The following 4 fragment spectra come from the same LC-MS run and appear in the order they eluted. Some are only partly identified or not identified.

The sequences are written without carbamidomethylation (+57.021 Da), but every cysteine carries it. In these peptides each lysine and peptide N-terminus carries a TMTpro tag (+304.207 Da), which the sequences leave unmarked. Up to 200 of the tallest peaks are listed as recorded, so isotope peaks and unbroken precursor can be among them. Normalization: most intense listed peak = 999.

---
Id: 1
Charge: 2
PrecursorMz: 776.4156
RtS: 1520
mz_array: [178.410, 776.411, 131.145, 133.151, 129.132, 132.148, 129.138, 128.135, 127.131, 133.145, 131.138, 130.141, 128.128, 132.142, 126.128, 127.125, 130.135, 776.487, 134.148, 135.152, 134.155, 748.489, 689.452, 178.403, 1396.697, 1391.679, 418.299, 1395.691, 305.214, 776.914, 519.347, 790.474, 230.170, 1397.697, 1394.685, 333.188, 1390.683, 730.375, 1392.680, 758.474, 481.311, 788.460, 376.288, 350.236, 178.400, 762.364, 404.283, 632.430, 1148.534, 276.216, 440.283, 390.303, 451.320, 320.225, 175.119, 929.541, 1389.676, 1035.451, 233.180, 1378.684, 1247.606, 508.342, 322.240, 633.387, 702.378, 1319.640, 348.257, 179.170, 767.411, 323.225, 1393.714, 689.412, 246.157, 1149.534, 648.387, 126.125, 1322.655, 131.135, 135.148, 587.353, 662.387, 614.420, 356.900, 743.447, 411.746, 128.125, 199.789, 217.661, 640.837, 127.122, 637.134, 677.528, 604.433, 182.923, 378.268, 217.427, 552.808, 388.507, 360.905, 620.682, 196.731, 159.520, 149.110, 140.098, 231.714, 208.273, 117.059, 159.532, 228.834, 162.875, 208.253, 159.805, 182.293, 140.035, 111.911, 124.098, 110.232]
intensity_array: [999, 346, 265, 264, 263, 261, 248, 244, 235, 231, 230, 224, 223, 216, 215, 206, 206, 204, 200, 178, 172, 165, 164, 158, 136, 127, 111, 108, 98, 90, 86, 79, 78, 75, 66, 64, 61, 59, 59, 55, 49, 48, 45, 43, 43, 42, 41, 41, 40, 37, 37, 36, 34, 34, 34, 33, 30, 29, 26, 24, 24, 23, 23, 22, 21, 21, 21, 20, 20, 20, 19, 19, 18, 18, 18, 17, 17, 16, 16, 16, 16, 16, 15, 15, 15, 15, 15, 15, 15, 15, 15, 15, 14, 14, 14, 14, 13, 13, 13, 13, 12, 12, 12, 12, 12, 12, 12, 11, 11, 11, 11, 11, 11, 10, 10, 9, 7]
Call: no peptide assigned

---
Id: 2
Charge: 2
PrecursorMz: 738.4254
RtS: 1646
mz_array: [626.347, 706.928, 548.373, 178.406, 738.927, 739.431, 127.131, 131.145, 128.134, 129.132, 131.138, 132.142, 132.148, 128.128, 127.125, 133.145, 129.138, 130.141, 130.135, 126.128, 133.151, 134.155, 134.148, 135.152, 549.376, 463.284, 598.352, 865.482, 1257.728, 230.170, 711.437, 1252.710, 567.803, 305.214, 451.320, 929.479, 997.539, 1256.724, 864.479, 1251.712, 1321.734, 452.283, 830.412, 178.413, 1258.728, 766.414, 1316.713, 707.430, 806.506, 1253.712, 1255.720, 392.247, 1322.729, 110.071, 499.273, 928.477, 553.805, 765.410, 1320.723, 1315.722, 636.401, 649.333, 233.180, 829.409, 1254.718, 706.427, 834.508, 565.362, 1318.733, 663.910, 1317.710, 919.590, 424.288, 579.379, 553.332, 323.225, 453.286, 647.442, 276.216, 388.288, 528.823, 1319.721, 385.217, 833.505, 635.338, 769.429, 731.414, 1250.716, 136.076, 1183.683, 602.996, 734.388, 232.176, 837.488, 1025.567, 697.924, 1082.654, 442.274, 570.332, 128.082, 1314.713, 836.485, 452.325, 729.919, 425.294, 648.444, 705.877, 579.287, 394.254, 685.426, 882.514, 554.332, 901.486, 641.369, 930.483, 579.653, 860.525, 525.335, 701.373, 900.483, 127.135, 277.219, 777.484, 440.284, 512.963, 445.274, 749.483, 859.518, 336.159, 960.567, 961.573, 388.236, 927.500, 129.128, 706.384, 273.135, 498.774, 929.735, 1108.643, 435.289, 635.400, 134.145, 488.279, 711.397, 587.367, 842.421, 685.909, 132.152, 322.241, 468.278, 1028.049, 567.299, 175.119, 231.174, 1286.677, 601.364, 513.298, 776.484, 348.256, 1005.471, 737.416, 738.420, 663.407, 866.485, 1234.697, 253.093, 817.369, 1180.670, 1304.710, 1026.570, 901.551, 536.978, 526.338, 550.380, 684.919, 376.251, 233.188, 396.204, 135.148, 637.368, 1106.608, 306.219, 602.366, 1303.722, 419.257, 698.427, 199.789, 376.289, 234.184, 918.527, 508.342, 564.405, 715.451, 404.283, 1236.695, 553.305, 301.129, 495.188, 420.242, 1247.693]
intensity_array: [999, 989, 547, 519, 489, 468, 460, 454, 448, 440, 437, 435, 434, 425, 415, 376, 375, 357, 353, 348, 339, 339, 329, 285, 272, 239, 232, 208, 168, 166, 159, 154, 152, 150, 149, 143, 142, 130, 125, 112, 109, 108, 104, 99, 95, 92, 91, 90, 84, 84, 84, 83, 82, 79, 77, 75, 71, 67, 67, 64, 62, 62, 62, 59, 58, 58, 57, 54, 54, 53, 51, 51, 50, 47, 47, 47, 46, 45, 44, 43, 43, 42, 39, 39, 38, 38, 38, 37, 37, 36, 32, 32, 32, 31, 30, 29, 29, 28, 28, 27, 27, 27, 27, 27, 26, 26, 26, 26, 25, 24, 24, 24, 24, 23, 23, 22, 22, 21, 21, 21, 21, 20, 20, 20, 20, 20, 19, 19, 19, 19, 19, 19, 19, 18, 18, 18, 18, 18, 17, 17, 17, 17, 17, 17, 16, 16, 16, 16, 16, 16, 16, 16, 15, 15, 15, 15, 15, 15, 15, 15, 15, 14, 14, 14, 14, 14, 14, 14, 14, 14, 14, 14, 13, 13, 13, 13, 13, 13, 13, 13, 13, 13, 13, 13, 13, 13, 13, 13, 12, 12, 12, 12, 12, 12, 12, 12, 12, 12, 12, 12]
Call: FTM(ox)EVPK (prob. 0.90)
Peak labels: 451.320 is y1, 548.373 is y2, 647.442 is y3, 776.484 is y4, 452.283 is b1, 553.332 is b2, 829.409 is b4, 928.477 is b5, 859.518 is y5-64, 960.567 is y6-64, 765.410 is b4-64, 864.479 is b5-64, 424.288 is a1, 525.335 is a2, 900.483 is a5, 706.427 is precursor-64(2+), 729.919 is precursor-17(2+), 305.214 is intact tag, 126.128 is reporter ion, 127.125 is reporter ion, 127.131 is reporter ion, 127.135 is reporter ion, 128.128 is reporter ion, 128.134 is reporter ion, 129.128 is reporter ion, 129.132 is reporter ion, 129.138 is reporter ion, 130.135 is reporter ion, 130.141 is reporter ion, 131.138 is reporter ion, 131.145 is reporter ion, 132.142 is reporter ion, 132.148 is reporter ion, 132.152 is reporter ion, 133.145 is reporter ion, 133.151 is reporter ion, 134.145 is reporter ion, 134.148 is reporter ion, 134.155 is reporter ion, 135.148 is reporter ion, 135.152 is reporter ion, 306.219 is intact tag+i, 425.294 is a1+i, 452.325 is y1+i, 453.286 is b1+i, 526.338 is a2+i, 549.376 is y2+i, 550.380 is y2+2i, 554.332 is b2+i, 648.444 is y3+i, 961.573 is y6-64+i

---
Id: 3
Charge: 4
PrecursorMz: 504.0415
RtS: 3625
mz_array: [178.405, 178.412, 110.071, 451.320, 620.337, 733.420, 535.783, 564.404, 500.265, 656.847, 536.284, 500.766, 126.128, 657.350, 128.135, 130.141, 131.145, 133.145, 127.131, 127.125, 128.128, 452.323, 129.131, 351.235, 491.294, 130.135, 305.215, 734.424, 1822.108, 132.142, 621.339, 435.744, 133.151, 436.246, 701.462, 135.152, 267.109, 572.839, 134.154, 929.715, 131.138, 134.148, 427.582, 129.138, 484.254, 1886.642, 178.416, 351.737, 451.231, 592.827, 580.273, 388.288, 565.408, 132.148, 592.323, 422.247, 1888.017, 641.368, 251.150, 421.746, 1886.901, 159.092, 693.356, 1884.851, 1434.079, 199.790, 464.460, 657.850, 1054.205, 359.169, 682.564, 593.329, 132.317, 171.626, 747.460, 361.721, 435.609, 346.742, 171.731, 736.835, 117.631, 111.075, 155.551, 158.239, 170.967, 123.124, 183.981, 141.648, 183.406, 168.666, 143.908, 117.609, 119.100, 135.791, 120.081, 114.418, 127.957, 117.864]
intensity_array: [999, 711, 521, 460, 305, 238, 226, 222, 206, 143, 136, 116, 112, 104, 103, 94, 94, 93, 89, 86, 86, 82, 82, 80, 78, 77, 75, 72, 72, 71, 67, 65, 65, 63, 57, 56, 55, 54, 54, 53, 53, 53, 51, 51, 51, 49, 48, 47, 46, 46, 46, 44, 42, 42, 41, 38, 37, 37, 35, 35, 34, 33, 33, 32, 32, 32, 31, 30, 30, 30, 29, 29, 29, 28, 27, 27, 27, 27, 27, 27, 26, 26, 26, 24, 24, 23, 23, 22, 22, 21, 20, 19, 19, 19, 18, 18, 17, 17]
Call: WELHEALEHLK (prob. 0.99)
Peak labels: 451.320 is y1, 564.404 is y2, 701.462 is y3, 351.235 is y3(2+), 427.582 is y8(3+), 491.294 is b1, 620.337 is b2, 733.420 is b3, 435.744 is b4(2+), 500.265 is b5(2+), 535.783 is b6(2+), 592.323 is b7(2+), 656.847 is b8(2+), 251.150 is int. LH, 267.109 is int. HE, 451.231 is int. LHEA, 110.071 is imm H, 159.092 is imm W, 305.215 is intact tag, 126.128 is reporter ion, 127.125 is reporter ion, 127.131 is reporter ion, 128.128 is reporter ion, 128.135 is reporter ion, 129.131 is reporter ion, 129.138 is reporter ion, 130.135 is reporter ion, 130.141 is reporter ion, 131.138 is reporter ion, 131.145 is reporter ion, 132.142 is reporter ion, 132.148 is reporter ion, 133.145 is reporter ion, 133.151 is reporter ion, 134.148 is reporter ion, 134.154 is reporter ion, 135.152 is reporter ion, 111.075 is imm H+i, 351.737 is y3(2+)+i, 436.246 is b4(2+)+i, 452.323 is y1+i, 500.766 is b5(2+)+i, 536.284 is b6(2+)+i, 565.408 is y2+i, 592.827 is b7(2+)+i, 593.329 is b7(2+)+2i, 621.339 is b2+i, 657.350 is b8(2+)+i, 657.850 is b8(2+)+2i, 734.424 is b3+i

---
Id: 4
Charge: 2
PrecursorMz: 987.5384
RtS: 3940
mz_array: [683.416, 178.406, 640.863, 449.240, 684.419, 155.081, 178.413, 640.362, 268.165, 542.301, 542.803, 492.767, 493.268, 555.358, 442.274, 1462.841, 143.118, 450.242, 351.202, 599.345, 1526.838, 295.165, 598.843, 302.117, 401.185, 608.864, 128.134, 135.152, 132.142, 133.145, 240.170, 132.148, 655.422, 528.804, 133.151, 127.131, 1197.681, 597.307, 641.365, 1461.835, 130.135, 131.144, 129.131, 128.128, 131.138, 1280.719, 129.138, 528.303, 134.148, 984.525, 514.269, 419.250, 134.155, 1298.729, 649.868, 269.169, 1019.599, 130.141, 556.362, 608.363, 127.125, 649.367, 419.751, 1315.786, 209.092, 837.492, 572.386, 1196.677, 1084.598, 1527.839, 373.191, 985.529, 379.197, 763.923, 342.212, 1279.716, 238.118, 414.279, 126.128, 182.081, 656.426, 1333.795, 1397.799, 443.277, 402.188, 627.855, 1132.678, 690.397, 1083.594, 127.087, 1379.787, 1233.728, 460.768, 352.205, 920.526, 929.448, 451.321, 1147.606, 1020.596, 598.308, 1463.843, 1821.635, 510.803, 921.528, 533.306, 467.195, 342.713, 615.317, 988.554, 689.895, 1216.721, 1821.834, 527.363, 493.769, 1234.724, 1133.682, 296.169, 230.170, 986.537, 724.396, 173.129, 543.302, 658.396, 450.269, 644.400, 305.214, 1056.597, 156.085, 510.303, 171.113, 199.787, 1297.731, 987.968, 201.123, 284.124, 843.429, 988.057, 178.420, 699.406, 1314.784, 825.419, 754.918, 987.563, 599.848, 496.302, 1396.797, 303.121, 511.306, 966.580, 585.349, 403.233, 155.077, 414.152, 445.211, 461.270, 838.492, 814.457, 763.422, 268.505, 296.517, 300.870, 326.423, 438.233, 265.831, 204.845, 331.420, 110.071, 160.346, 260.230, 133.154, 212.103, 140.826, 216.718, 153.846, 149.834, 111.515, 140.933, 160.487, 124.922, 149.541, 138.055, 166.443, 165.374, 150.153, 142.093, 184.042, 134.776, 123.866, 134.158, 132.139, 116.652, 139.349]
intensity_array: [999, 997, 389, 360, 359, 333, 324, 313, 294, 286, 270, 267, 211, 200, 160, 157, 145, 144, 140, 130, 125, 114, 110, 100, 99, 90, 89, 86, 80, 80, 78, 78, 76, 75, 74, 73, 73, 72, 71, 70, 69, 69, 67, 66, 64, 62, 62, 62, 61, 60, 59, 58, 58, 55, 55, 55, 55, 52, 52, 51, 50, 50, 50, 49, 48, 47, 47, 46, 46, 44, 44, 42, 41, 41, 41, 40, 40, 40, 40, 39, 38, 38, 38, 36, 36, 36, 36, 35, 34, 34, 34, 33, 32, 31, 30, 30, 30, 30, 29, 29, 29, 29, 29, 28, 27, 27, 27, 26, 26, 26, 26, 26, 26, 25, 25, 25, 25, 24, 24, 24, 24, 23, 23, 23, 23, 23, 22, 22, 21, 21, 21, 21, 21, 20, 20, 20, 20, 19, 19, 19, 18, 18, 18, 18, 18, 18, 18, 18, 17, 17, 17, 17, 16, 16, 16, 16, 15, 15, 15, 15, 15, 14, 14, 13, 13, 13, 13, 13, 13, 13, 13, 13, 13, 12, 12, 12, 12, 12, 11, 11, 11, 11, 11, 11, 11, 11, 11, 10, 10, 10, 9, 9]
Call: no peptide assigned

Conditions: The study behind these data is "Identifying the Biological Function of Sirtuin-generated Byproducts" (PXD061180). Species of origin: Homo sapiens. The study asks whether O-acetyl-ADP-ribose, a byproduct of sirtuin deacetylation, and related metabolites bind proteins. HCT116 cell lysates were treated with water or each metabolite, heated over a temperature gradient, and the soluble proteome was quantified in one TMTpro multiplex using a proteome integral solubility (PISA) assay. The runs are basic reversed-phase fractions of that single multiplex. The sample: strain: HCT116; material: cell lysate; extract: soluble fraction after 48-58 °C heat gradient; multiplexed treatments: water control, O-acetyl-ADP-ribose, ADP-ribose, nicotinamide, NAD, AMP (1 mM each). The proteins underwent trypsin digestion. Spectra were acquired by HCD fragmentation; the instrument was Orbitrap Fusion Lumos.